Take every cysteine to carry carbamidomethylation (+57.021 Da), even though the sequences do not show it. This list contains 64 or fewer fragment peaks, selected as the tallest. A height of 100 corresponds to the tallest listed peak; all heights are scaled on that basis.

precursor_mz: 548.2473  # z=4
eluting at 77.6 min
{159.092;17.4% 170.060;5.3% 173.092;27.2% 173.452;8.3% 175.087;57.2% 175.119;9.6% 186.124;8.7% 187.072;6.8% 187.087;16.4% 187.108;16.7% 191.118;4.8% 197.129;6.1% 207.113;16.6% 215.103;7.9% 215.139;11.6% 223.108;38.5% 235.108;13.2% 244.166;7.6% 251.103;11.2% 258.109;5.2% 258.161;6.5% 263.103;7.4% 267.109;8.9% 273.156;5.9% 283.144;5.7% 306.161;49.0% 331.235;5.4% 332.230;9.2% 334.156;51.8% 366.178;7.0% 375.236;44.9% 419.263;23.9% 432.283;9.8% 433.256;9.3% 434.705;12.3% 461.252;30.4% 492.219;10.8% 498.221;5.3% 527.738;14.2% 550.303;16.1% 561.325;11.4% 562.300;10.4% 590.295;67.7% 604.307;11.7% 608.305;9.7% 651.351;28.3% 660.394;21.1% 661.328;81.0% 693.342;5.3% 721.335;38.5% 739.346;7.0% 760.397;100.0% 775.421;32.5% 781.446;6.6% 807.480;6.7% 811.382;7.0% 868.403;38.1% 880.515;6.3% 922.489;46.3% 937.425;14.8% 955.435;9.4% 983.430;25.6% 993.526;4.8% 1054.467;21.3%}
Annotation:
mz,ion
332.230,y3
419.263,y4
550.303,y5
651.351,y6
811.382,y7
868.403,y8
434.705,y8²⁺
983.430,y9
492.219,y9²⁺
1054.467,y10
527.738,y10²⁺
608.305,b5
739.346,b6
461.252,b4-H2O
590.295,b5-H2O
721.335,b6-H2O
955.435,b8-H2O
215.139,a2
273.156,internal SGK
366.178,internal VHE
Proposed sequence: EIVHEMFSYADGCTMSGKK (99%)
Formula: C93H144N24O31S3
Precursor mass error: +0.4 ppm
Share of listed intensity explained: 32%
Backbone bonds with an ion: 10 of 18
From protein: Tyrosine phenol-lyase (tpl, Q8RHM6)
Species: Fusobacterium nucleatum
Stretches of unproven order: E1-E5, F7-Y9, G17-K19

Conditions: Sample organism: Fusobacterium nucleatum subsp. nucleatum ATCC 23726. Experimental condition: strain: ATCC 23726; material: cells; genome: NZ_CP028109.1. Proteins were cut into peptides with trypsin. Instrument: Orbitrap Fusion (fragmentation by HCD).